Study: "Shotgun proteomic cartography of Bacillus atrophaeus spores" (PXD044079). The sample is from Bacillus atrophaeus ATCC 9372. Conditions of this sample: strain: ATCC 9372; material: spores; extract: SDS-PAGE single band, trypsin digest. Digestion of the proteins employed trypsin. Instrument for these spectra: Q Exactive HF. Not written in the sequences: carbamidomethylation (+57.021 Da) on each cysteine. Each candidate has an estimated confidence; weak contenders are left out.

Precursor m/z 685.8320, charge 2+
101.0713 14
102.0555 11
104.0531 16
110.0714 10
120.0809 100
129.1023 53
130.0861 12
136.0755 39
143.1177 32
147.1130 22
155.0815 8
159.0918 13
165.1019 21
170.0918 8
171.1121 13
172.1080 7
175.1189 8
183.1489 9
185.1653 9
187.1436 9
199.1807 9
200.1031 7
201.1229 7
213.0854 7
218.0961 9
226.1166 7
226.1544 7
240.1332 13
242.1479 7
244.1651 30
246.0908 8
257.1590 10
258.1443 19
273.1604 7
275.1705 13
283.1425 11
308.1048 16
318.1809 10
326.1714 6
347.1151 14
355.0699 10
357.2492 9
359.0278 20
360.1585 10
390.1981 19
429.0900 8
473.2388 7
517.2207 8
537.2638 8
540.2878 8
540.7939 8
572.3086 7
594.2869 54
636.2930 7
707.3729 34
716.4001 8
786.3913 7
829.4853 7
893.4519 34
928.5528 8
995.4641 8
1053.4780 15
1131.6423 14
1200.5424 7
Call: GLFCWIGFDQK, almost certain
Formula: C65H91N15O16S
Theoretical neutral mass: 1369.6489 Da
Precursor error: +0.4 ppm
Matched intensity: 55%
Bonds covered: 9 of 10
Species: Bacillus atrophaeus
Observed mass: 1369.649 Da
Residues the ladder does not order: G1-L2
Peak identities:
101.0713 14 immonium Q
102.0555 11 ?
104.0531 16 ?
110.0714 10 ?
120.0809 100 immonium F
129.1023 53 y1-H2O
130.0861 12 y1-NH3
136.0755 39 ?
143.1177 32 a2
147.1130 22 y1
155.0815 8 ?
159.0918 13 immonium W
165.1019 21 ?
170.0918 8 ?
171.1121 13 b2
172.1080 7 ?
175.1189 8 ?
183.1489 9 ?
185.1653 9 ?
187.1436 9 ?
199.1807 9 ?
200.1031 7 ?
201.1229 7 ?
213.0854 7 ?
218.0961 9 ?
226.1166 7 ?
226.1544 7 ?
240.1332 13 ?
242.1479 7 ?
244.1651 30 ?
246.0908 8 ?
257.1590 10 y2-H2O
258.1443 19 y2-NH3
273.1604 7 ?
275.1705 13 y2
283.1425 11 ?
308.1048 16 internal-FC
318.1809 10 b3
326.1714 6 ?
347.1151 14 internal-CW
355.0699 10 ?
357.2492 9 ?
359.0278 20 ?
360.1585 10 ?
390.1981 19 y3
429.0900 8 ?
473.2388 7 ?
517.2207 8 internal-CWIG
537.2638 8 y4
540.2878 8 ?
540.7939 8 ?
572.3086 7 ?
594.2869 54 y5
636.2930 7 ?
707.3729 34 y6
716.4001 8 ?
786.3913 7 ?
829.4853 7 ?
893.4519 34 y7
928.5528 8 ?
995.4641 8 ?
1053.4780 15 y8
1131.6423 14 ?
1200.5424 7 y9